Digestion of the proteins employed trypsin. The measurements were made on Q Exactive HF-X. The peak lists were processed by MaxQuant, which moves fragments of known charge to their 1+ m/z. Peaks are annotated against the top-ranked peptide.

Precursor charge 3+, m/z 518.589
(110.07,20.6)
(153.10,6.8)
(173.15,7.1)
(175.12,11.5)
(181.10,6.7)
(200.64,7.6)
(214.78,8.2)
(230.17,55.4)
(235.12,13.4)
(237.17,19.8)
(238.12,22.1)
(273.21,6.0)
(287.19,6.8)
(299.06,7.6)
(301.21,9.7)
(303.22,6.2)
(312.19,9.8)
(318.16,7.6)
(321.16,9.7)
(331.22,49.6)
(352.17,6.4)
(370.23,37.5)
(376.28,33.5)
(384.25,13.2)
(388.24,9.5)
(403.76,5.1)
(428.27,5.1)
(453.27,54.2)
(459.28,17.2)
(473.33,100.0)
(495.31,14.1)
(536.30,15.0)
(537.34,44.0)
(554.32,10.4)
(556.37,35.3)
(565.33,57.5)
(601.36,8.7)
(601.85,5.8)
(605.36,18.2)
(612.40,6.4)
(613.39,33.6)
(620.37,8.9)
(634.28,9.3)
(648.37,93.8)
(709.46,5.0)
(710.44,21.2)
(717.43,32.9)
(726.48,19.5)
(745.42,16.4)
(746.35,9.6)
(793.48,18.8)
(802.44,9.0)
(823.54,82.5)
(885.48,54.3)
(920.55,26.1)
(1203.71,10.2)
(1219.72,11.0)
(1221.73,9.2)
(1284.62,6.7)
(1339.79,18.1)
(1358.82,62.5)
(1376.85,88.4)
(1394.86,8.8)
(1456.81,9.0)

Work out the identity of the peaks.
- y(1) +K[TMT6plex], 376.28
- y(2) +P, 473.33
- y(2) 2+, 237.17
- b(1) +[TMT6plex]-T, 331.22
- b(2) +P, 428.27
- b(3) +H, 565.33
- b(4) +T[Phospho], 746.35
- y(3)-H3PO4, 556.37
- y(4)-H3PO4, 613.39
- y(5)-H3PO4, 710.44
- b(4)-H3PO4, 648.37
- b(5)-H3PO4, 745.42
- b(6)-H3PO4, 802.44
- a(1), 303.22
- a(3), 537.34
- immonium H, 110.07
- whole tag, 230.17

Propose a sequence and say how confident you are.
- [TMT6plex]-TPHT[Phospho]PGT[Phospho]PK[TMT6plex] - 99%